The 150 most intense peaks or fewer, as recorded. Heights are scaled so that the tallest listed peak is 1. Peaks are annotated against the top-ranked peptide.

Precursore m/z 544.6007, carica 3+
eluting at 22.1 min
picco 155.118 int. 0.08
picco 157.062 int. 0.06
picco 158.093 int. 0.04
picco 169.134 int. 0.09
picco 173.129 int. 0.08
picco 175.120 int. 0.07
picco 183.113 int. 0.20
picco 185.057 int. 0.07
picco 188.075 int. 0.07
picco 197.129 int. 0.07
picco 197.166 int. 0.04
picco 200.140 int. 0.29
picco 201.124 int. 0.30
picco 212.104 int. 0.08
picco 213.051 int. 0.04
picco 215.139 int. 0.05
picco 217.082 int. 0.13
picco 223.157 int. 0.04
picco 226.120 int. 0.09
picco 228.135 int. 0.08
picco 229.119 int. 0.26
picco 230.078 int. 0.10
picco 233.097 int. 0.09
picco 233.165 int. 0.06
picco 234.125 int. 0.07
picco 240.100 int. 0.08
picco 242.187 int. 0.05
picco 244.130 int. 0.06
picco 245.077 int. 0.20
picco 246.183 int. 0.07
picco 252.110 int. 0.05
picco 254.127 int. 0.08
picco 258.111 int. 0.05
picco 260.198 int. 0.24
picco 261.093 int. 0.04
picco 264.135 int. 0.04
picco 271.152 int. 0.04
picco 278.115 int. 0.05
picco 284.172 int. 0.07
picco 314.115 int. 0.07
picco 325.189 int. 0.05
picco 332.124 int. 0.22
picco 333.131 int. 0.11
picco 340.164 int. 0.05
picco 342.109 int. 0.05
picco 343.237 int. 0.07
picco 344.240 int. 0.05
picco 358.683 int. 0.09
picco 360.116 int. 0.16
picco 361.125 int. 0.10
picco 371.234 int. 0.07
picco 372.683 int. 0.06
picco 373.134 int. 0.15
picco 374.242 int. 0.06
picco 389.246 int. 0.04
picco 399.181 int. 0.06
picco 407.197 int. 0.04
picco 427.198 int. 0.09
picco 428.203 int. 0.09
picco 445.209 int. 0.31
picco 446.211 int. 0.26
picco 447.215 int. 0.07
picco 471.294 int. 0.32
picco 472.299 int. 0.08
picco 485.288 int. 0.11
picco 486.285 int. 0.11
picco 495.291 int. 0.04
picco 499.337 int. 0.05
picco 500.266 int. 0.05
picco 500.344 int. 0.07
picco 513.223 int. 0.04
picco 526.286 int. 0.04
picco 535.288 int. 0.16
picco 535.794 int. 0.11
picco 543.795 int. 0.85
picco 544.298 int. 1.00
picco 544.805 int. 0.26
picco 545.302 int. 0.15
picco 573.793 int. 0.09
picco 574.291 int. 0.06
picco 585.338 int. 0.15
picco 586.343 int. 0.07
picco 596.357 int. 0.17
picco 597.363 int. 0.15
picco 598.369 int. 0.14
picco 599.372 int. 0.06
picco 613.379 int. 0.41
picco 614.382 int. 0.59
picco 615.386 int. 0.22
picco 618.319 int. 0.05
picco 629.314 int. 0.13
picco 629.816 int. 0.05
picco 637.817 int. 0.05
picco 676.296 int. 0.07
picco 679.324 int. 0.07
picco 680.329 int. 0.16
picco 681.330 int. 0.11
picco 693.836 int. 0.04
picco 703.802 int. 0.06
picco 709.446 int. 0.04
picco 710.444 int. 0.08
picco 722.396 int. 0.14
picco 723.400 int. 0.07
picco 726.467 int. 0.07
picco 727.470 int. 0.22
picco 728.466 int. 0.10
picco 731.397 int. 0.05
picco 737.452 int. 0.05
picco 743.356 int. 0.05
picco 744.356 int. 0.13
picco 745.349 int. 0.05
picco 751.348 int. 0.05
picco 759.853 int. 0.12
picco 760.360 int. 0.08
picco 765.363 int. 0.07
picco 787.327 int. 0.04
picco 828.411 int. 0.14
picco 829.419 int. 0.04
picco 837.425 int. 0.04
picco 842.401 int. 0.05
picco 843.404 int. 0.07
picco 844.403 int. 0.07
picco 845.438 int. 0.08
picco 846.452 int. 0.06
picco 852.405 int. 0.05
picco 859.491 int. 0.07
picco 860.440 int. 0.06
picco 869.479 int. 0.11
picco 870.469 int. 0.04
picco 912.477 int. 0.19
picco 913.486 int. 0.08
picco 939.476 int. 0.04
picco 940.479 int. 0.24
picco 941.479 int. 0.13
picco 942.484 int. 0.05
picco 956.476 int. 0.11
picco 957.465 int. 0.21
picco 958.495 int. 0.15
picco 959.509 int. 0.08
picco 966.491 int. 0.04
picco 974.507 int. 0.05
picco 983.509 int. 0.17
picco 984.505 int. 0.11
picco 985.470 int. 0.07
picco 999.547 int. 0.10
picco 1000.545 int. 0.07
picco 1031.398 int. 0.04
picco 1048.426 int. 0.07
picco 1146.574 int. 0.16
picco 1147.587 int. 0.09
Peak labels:
260.198,y2 +IK
374.242,y3 +N
471.294,y4 +P
585.338,y5 +N
722.396,y6 +H
983.509,y8 +NF
1146.574,y9 +Y
573.793,y9(2+)
637.817,y10(2+) +Q
759.853,y12(2+) +DE
229.119,b2 +ID
242.187,y2-18
966.491,y8-17
629.314,y10-17(2+)
693.836,y11-17(2+)
751.348,y12-17(2+)
201.124,a2
325.189,internal PNI
373.134,internal DEQ
399.181,internal NFH
513.223,internal NFHN
472.299,y4 M+1
574.291,y9(2+) M+1
586.343,y5 M+1
629.816,y10-17(2+) M+1
723.400,y6 M+1
760.360,y12(2+) M+1
984.505,y8 M+1
1147.587,y9 M+1
Proposed peptide: IDEQYNFHNPNIK [99%]
Molecular formula: C73H106N20O23
Precursor mass error: +3.9 ppm
Matched intensity: 20%
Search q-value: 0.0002
Measured neutral mass: 1630.780 Da
Residues whose order the peaks leave open: N6-F7, I12-K13

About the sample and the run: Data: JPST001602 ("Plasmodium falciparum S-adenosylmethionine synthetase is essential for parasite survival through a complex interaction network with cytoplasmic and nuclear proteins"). Protein digestion was performed with trypsin. Dissociation method: HCD.